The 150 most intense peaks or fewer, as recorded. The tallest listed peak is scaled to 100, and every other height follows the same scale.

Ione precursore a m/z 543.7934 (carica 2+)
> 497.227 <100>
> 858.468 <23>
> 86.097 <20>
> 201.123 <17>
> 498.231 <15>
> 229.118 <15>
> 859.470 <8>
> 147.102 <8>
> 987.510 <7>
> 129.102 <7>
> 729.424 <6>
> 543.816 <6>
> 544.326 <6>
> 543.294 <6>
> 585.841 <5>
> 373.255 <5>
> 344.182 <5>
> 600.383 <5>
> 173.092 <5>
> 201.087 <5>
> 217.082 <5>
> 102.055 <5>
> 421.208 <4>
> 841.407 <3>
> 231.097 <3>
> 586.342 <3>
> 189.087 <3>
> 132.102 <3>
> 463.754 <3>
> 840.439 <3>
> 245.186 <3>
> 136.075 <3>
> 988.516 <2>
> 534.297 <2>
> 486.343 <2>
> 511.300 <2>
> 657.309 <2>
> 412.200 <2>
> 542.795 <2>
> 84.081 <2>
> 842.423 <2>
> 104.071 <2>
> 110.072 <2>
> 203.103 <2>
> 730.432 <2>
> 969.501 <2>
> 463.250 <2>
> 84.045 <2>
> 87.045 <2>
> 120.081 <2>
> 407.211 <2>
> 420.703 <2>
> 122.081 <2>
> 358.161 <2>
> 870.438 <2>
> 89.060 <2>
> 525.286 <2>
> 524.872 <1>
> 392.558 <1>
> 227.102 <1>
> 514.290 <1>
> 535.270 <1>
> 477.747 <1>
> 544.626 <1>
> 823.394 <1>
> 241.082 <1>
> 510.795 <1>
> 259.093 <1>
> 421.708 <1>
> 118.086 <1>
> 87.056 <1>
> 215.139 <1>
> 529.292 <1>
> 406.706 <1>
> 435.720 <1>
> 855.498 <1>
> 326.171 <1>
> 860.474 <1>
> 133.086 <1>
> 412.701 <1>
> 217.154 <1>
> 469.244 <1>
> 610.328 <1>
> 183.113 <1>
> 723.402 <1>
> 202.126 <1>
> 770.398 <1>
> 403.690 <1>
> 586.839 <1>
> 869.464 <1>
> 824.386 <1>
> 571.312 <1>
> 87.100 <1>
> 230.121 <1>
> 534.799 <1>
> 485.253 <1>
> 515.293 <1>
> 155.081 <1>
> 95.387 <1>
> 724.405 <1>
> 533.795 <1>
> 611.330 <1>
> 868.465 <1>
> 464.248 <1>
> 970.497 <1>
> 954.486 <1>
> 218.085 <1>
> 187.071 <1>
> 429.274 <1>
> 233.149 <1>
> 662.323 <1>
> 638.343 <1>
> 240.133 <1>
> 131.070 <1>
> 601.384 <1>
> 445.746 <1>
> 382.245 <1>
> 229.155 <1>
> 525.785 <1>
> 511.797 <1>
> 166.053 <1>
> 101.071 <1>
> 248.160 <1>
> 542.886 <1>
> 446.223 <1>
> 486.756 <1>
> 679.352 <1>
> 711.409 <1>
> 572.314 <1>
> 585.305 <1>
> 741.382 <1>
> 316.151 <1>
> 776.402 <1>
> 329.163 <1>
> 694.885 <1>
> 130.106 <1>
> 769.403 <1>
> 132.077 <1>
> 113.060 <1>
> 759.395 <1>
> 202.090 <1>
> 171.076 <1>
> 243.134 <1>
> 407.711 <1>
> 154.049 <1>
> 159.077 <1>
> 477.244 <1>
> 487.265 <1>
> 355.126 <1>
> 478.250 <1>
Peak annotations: immonium E-H2O at 84.045, immonium L/I at 86.097, immonium N at 87.056, immonium L/I 13C at 87.100, immonium E at 102.055, y1 at 118.086, a2 at 201.123, a2 13C at 202.126, y2 at 217.154, b2 at 229.118, b2 13C at 230.121, b3 at 358.161, y3 at 373.255, b7++ at 435.720, b8++ at 485.253, y4 at 486.343, y5 at 600.383, y5 13C at 601.384, y6-H2O at 711.409, y6 at 729.424, y6 13C at 730.432, y7 at 858.468, y7 13C at 859.470, y7 13C2 at 860.474, b7 at 870.438, b8 at 969.501, b8 13C at 970.497, y8 at 987.510, y8 13C at 988.516
Best hit: VEEENIRVV (almost certain)
Modifications: none; Cleavages seen: 8 of 8; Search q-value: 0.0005; Source protein: WD repeat-containing protein 75 (WDR75, Q8IWA0); Protein positions: 2-10; Protein's organism: Homo sapiens

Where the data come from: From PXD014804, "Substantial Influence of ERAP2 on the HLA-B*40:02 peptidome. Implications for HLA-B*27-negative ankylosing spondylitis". The material is from Homo sapiens. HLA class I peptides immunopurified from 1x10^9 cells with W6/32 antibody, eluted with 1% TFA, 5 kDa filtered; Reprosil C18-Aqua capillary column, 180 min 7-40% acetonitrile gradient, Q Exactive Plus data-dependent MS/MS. Recorded for this sample: strain: HMy2.C1R transfected with HLA-B*40:02; material: B lymphoblastoid cells; extract: HLA class I-bound peptides (W6/32 immunoaffinity, acid elution). Take into account that no protease digestion was applied to these peptides. Dissociation method: HCD.